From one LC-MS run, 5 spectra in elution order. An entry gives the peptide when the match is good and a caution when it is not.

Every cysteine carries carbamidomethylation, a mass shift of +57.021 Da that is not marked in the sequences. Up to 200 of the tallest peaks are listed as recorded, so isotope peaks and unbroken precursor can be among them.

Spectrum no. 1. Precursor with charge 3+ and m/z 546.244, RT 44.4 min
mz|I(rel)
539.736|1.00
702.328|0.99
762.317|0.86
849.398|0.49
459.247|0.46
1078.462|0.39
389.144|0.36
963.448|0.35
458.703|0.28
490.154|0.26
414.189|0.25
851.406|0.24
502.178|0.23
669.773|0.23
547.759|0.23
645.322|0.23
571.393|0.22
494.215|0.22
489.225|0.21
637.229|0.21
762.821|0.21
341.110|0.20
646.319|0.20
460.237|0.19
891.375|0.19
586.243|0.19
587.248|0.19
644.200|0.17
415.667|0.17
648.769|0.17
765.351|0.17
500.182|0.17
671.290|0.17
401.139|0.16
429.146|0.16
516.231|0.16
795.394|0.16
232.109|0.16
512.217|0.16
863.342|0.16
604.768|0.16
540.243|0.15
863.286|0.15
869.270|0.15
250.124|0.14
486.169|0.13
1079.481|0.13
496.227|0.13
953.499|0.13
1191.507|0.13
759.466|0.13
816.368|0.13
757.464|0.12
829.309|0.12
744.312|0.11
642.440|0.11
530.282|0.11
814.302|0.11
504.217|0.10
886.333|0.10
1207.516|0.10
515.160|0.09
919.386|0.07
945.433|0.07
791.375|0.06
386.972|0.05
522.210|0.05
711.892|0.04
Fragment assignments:
ion	m/z
y(3)	459.247
y(4)	530.282
y(9)++	539.736
y(5)	645.322
y(11)++	669.773
y(6)	702.328
y(13)++	762.317
y(13)++ iso1	762.821
y(7)	849.398
y(8)-H2O	945.433
y(8)	963.448
y(9)	1078.462
y(10)	1207.516
Best candidate: IGQMEN[Deamidated]NFGDAHFR
Certainty: high
Other contenders: IGQMENN[Deamidated]FGDAHFR, very low
Molecular formula: C70H101N21O23S | Theoretical neutral mass: 1635.7100 Da | Share of listed intensity explained: 38% | Stretches of unproven order: G2-Q3, H12-R14

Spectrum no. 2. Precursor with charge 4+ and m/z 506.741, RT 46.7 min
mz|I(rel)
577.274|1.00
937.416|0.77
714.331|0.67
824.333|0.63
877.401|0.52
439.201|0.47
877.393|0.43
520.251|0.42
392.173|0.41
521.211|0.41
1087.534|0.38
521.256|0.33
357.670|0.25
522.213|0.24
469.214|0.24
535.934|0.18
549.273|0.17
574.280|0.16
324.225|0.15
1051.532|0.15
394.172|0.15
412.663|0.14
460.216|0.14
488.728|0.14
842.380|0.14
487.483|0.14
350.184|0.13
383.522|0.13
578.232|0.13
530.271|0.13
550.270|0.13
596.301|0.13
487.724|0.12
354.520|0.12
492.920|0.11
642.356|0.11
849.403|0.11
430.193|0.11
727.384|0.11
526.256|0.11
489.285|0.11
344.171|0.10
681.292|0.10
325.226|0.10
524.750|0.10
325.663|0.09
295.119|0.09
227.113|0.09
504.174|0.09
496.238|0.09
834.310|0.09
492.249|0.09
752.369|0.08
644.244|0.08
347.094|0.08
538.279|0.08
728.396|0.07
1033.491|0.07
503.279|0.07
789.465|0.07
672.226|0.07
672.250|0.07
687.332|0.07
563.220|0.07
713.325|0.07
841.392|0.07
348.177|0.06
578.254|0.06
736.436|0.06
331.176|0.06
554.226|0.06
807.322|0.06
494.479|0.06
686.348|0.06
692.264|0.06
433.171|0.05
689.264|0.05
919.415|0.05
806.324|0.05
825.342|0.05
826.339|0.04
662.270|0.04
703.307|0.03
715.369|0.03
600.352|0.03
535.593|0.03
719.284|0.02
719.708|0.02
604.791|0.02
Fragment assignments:
ion	m/z
b(2)-NH3	227.113
int PIL	324.225
b(6)++	357.670
y(3)	392.173
y(7)++	412.663
b(7)-H2O++	430.193
int YT[Dehydrated]GE	433.171
b(7)++	439.201
y(8)++	469.214
b(8)++	487.724
b(4)	520.251
y(4)	521.211
y(4) iso1	522.213
a(5)	549.273
y(10)++	574.280
b(5)	577.274
y(5)	578.232
y(6)-NH3	644.244
b(6)	714.331
b(13)++	752.369
y(7)-H2O	806.324
y(7)	824.333
y(7) iso1	825.342
y(7) iso2	826.339
a(7)	849.403
b(7)	877.393
y(8)-H2O	919.415
y(8)	937.416
y(9)-NH3	1033.491
b(9)	1087.534
Best candidate: SRFEGHYPILYT[Dehydrated]GECGR
Certainty: high
Molecular formula: C90H130N26O26S | Theoretical neutral mass: 2022.9370 Da | Share of listed intensity explained: 58% | Stretches of unproven order: S1-E4, Y11-T12, C15-R17

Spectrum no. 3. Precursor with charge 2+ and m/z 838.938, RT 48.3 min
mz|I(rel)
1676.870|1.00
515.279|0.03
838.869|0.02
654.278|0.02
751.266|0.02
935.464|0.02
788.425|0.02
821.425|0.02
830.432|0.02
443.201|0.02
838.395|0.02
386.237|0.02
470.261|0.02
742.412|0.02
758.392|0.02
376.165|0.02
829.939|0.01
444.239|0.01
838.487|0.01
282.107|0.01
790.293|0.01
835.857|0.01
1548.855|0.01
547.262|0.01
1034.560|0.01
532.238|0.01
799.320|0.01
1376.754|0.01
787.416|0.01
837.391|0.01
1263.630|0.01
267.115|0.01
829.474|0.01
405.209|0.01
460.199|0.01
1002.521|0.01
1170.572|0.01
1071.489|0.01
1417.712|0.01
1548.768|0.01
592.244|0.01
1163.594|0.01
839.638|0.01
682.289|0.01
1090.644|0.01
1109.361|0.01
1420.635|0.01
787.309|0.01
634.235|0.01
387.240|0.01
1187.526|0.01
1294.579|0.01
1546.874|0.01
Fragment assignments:
ion	m/z
b(5)	515.279
y(5)	547.262
b(8)	742.412
precursor-H2O++	829.939
precursor-NH3++	830.432
y(9)	935.464
b(13)-NH3	1170.572
y(13)	1263.630
y(14)	1376.754
y(16)	1548.768
precursor	1676.870
Best candidate: KGDLTGAVSTISGN[Deamidated]DLK
Certainty: low

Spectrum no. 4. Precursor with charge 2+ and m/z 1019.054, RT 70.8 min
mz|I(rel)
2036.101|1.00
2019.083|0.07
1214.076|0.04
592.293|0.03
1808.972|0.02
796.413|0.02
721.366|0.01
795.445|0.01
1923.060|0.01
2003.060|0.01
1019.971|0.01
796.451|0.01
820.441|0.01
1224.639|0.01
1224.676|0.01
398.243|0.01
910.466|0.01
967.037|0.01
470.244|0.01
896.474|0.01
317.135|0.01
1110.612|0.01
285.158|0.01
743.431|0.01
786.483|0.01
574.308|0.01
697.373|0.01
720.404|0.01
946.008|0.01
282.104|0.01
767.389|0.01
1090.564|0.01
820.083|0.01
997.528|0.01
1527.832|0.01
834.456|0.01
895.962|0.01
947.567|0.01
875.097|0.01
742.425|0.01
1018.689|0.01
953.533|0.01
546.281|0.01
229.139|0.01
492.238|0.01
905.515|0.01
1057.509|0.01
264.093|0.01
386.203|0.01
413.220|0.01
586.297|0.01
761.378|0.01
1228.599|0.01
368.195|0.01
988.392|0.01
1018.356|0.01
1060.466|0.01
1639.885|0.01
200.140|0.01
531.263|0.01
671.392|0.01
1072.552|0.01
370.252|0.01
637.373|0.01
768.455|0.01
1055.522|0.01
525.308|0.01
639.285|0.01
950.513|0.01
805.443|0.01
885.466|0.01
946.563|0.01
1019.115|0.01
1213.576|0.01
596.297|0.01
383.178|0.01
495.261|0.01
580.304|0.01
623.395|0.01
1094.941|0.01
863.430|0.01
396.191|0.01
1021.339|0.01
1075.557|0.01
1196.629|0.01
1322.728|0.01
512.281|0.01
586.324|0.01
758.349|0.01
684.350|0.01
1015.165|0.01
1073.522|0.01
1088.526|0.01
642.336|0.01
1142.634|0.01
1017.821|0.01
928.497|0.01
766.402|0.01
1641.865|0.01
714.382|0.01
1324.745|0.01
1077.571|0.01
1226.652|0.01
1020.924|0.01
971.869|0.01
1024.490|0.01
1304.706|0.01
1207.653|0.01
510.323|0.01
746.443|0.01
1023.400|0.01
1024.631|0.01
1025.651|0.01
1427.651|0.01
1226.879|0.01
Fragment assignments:
ion	m/z
a(2)	200.140
b(3)	285.158
b(4)	398.243
b(5)-NH3	495.261
b(5)	512.281
y(5)	592.293
b(6)-NH3	596.297
b(7)	714.382
b(8)-H2O	795.445
b(8)-NH3	796.413
b(8)-H2O iso1	796.451
y(16)-NH3++	896.474
b(9)-NH3	910.466
y(8)	946.563
y(8) iso1	947.567
b(10)-H2O	1072.552
b(10)-NH3	1073.522
b(10)	1090.564
y(11)-H2O	1304.706
y(11)	1322.728
b(14)-H2O	1527.832
y(16)	1808.972
precursor	2036.101
Best candidate: NLGLNTTVNYILKTENTK isolated at M+1
Certainty: low

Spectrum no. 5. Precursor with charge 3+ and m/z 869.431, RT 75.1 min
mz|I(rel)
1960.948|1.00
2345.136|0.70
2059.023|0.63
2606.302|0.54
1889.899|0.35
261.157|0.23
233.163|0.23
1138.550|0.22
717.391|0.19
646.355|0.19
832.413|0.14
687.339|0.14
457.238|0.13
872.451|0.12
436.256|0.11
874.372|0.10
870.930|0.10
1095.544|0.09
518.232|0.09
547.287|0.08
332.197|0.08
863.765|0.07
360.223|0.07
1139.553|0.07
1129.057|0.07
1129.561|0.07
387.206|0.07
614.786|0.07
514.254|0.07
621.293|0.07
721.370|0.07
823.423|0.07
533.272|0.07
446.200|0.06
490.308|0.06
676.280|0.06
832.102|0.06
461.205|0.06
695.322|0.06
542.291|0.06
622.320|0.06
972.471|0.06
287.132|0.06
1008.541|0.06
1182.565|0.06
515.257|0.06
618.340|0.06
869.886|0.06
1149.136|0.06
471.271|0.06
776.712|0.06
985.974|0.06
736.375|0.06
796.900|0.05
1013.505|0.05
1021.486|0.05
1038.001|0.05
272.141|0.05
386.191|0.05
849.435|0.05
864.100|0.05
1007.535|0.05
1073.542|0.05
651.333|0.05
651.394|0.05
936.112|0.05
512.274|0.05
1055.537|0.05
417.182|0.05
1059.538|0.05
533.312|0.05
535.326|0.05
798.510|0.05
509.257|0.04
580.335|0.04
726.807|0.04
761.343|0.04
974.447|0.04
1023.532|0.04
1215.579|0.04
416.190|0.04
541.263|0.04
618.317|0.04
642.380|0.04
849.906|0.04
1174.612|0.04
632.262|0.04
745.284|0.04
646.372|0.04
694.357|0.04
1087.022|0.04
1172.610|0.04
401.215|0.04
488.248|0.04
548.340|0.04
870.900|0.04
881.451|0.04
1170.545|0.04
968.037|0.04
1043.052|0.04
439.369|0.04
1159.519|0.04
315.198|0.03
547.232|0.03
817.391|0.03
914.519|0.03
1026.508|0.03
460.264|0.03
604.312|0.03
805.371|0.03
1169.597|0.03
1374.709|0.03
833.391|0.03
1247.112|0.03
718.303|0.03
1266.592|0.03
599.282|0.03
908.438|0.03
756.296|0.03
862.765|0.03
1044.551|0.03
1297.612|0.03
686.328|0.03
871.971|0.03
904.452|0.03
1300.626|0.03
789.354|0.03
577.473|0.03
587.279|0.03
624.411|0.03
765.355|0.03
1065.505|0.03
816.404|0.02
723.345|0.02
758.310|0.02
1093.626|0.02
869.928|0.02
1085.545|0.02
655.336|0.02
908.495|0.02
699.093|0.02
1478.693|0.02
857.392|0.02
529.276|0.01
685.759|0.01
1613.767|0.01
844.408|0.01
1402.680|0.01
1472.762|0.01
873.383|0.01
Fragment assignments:
ion	m/z
a(2)	233.163
b(2)	261.157
int ASQ	287.132
b(3)	332.197
b(4)-H2O	401.215
int VAMD	417.182
b(5)-H2O	529.276
b(5)	547.287
y(12)++	622.320
b(6)	646.355
y(7)	694.357
b(7)	717.391
y(14)++	736.375
precursor-NH3+++	863.765
precursor-NH3+++ iso1	864.100
y(19)-NH3++	972.471
y(20)-H2O++	1021.486
y(10)	1073.542
y(21)-H2O++	1085.545
y(22)-H2O++	1129.057
y(22)-H2O++ iso1	1129.561
y(11)	1172.610
y(24)++	1247.112
y(18)	1889.899
y(19)	1960.948
precursor	2606.302
Best candidate: LFASQVAMDTAVEAVQ[Deamidated]IHGGNGYVK
Certainty: low
Other contenders: LFASQVAMDTAVEAVQIHGGN[Deamidated]GYVK, very low

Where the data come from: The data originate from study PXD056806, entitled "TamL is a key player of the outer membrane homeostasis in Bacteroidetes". Origin (species): Flavobacterium johnsoniae. The sample: medium: CYE medium. The proteins had been digested by trypsin. These spectra were measured on timsTOF Pro.